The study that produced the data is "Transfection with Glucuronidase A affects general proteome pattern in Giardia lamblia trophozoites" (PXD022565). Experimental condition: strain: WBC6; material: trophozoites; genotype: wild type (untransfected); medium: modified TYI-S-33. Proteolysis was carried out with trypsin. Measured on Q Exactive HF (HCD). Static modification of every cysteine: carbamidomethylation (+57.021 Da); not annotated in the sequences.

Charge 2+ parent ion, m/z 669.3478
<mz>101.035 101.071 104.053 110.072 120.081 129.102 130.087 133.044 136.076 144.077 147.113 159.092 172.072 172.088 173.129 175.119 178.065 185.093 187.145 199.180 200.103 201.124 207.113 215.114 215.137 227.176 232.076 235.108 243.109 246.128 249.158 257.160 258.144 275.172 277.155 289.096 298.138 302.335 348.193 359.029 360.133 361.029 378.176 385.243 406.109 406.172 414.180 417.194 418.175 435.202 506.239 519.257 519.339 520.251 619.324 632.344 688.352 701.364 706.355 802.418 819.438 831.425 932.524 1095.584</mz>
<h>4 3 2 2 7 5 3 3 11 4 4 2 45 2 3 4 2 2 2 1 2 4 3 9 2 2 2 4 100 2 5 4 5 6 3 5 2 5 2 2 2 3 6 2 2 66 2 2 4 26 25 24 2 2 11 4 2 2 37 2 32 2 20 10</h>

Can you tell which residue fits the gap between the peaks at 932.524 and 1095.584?
The distance between the peaks is 163.060, which fits the residue mass of tyrosine (Y), 163.063.

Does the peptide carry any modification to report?
Yes. Modification list: carbamylation on the N-terminus.

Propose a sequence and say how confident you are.
[Carbamyl]-GAAYLLSLACQK
Confidence in the match: 90%

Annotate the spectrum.
101.04 b1, 101.07 imm Q, 129.10 y1-H2O, 130.09 y1-NH3, 133.04 imm C(cam), 136.08 imm Y, 144.08 a2, 147.11 y1, 172.07 b2, 173.13 int. LS-CO, 199.18 int. LL-CO, 201.12 int. LS, 207.11 int. AY-CO, 215.11 a3, 227.18 int. LL, 232.08 int. AC, 235.11 int. AY, 243.11 b3, 249.16 int. YL-CO, 257.16 y2-H2O, 258.14 y2-NH3, 275.17 y2, 277.16 int. YL, 289.10 int. CQ, 348.19 int. AYL, 360.13 int. ACQ, 378.18 a4, 385.24 int. LSLA, 406.17 b4, 417.19 y3-H2O, 418.18 y3-NH3, 435.20 y3, 506.24 y4, 519.26 b5, 619.32 y5, 632.34 b6, 688.35 y6-H2O, 701.36 b7-H2O, 706.36 y6, 802.42 y7-NH3, 819.44 y7, 932.52 y8, 1095.58 y9

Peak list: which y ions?
y1, y2, y3, y4, y5, y6, y7, y8 and y9.

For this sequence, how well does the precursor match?
Using the theoretical m/z of 669.3477, one obtains an error of +0.1 ppm.

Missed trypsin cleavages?
The peptide contains none.